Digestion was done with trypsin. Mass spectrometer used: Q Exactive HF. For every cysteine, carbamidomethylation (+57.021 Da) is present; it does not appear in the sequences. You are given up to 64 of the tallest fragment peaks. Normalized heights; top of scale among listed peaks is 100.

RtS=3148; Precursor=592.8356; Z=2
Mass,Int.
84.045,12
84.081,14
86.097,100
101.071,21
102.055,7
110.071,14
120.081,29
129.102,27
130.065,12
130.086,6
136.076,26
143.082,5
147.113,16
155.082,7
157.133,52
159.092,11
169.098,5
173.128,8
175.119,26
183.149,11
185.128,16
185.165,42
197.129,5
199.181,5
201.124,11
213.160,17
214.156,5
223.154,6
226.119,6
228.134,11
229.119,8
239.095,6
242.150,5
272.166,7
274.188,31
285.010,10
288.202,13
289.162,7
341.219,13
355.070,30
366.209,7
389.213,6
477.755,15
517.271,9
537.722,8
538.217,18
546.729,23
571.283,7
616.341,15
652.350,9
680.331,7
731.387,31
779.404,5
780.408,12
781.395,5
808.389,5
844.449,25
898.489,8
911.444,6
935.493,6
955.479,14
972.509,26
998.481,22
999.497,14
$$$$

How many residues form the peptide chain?
The peptide has 10 residues.

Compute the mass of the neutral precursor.
Applying (m/z − 1.00728) × 2 yields 1183.657 Da.

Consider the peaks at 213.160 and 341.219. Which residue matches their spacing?
Spacing 128.059 -> glutamine (Q), residue mass 128.059.

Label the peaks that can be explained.
imm L/I 86.097 | a2 185.165 | y2 274.188 | y8 972.509 | y1 175.119 | y7 844.449 | imm Q 101.071 | b2 213.160 | y8-H2O^2+ 477.755 | y5 616.341 | y8-NH3 955.479 | b3 341.219 | imm Q-NH3 84.045 | y4 517.271 | y3 389.213

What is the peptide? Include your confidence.
IVQLDVQDVR
ID confidence: very strong, 99%

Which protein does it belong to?
Mitochondrial enolase superfamily member 1 (100123385, A0A7M7H6T7), residues 73 to 82.

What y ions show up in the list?
y1, y2, y3, y4, y5, y7 and y8.

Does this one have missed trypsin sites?
No missed cleavages.